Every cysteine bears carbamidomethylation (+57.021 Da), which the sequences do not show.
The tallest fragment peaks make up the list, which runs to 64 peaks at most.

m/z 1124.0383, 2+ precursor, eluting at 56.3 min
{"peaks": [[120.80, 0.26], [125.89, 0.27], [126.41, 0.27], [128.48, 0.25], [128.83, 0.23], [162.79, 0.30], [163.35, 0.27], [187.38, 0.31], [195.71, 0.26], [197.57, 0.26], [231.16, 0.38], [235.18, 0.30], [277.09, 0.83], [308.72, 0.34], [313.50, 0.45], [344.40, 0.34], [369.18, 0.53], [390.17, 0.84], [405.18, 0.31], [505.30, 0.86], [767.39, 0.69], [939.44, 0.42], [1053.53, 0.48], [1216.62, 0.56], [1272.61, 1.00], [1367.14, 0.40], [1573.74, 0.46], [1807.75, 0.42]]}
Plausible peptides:
1. M(+15.99)ELGAGVGLMGYLGDFN(+0.98)GSLTK | 90%
Error: +1.0 ppm
Bond coverage: 7 of 21
Neutral mass: 2246.062 Da
Residues whose order the peaks leave open: M1-E2, G4-V7, G8-M10, G11-L13, G14-D15, F16-N17, G18-K22
Peak labels: 277.09 b2; 390.17 b3; 505.30 y5; 767.39 y7; 939.44 y9; 1272.61 y12; 1573.74 y15

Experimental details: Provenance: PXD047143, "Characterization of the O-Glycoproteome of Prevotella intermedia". Species: Prevotella intermedia ATCC 25611 = DSM 20706. Sample conditions: strain: ATCC 25611. Protein cleavage by trypsin. Measured on Orbitrap Fusion Lumos.